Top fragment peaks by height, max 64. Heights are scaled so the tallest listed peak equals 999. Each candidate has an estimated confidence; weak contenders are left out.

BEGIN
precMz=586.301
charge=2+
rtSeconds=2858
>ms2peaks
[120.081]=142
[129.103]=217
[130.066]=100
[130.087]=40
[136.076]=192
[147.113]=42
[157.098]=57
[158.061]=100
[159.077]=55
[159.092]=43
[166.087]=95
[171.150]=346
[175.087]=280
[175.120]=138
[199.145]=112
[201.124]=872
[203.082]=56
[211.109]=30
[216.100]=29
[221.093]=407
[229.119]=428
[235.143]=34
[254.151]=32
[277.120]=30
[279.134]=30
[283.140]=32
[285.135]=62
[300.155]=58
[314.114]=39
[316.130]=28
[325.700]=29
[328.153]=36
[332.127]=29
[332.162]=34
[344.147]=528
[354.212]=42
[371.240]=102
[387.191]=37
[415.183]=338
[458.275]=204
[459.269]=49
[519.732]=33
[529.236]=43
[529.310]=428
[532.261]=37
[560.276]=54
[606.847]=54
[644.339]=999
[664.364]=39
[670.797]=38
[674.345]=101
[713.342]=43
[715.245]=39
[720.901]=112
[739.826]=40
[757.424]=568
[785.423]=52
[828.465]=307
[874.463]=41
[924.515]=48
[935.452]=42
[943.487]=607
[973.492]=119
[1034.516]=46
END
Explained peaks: 175.120 = y1 +R | 371.240 = y3 +PV | 458.275 = y4 +S | 529.310 = y5 +A | 644.339 = y6 +D | 757.424 = y7 +I | 828.465 = y8 +A | 943.487 = y9 +D | 229.119 = b2 +DL | 344.147 = b3 +D | 415.183 = b4 +A | 354.212 = y3-NH3 | 211.109 = b2-H2O | 201.124 = a2 | 387.191 = a4 | 159.077 = internal-AS | 300.155 = internal-LDA
Best candidate: DLDAIDASPVR (prob. 99%)
Theoretical neutral mass: 1170.5881 Da | Share of listed intensity explained: 61% | Cleavages seen: 8 of 10 | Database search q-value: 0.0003 | Measured neutral mass: 1170.587 Da | Residues whose order the peaks leave open: D1-L2, P9-V10

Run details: The digesting enzyme was trypsin. The spectra come from Q Exactive, and fragmentation was by HCD.